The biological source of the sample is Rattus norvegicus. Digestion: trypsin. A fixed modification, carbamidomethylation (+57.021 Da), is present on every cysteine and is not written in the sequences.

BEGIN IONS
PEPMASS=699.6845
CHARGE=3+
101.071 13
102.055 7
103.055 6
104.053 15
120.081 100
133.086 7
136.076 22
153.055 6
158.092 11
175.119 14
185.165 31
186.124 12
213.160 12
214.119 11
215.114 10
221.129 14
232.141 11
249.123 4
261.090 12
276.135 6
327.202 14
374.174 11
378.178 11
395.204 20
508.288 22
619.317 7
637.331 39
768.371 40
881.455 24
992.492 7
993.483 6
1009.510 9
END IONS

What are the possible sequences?
LVNVNNGETFQLMELYGR
How sure: very strong
Other candidates: n/a

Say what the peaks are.
101.071 Q immonium, 102.055 E immonium, 104.053 M immonium, 120.081 F immonium, 136.076 Y immonium, 158.092 y1-NH3, 175.119 y1, 185.165 a2, 186.124 internal VN-CO, 213.160 b2, 214.119 internal VN, 215.114 y2-NH3, 221.129 internal TF-CO, 232.141 y2, 249.123 internal TF, 261.090 internal ME, 276.135 internal FQ, 327.202 b3, 374.174 internal LME, 378.178 y3-NH3, 395.204 y3, 508.288 y4, 619.317 y5-H2O, 637.331 y5, 768.371 y6, 881.455 y7, 992.492 y17^2+, 1009.510 y8

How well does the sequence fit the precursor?
The calculated m/z equals 699.6860; accordingly, the error equals -2.1 ppm.

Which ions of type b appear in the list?
b2 and b3.

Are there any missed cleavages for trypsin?
It has none.